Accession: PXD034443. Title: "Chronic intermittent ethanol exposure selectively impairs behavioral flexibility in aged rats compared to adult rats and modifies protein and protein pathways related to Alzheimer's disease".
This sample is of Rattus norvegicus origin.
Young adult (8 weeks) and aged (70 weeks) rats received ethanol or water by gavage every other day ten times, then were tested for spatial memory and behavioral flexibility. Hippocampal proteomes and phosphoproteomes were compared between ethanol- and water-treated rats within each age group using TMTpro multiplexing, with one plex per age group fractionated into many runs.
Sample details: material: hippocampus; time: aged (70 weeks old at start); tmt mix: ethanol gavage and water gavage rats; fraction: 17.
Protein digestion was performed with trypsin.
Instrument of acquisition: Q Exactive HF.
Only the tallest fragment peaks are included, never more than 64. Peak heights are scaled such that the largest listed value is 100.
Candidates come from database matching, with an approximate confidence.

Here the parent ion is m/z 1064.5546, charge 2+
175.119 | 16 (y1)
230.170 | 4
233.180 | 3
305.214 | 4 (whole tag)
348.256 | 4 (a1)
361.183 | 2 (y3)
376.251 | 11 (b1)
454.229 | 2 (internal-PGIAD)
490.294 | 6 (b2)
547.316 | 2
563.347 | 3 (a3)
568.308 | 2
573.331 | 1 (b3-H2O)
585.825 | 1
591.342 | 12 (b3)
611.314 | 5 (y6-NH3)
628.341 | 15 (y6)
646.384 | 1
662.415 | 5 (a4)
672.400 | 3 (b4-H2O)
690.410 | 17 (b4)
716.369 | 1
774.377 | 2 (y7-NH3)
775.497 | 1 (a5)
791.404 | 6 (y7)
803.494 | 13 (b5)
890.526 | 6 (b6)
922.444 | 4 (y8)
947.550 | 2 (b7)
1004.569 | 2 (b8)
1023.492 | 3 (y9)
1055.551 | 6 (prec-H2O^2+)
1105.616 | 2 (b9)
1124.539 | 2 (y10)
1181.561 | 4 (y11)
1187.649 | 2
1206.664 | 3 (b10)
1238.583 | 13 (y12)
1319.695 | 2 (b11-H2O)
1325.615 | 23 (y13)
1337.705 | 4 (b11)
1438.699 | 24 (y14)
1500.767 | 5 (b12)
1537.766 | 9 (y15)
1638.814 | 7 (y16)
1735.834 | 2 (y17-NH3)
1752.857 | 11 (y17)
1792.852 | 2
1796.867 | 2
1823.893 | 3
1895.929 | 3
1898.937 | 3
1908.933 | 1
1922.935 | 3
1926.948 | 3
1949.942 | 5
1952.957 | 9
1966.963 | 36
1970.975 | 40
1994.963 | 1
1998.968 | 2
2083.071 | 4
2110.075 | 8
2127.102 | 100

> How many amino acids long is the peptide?
The peptide has 18 residues.

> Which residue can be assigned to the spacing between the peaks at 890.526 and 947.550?
Delta = 57.024; match: glycine (G) (residue mass 57.021).

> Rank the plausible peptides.
(tmtpro)-ANTVLSGGTTMYPGIADR [secure]

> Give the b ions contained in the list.
b1, b2, b3, b4, b5, b6, b7, b8, b9, b10, b11 and b12.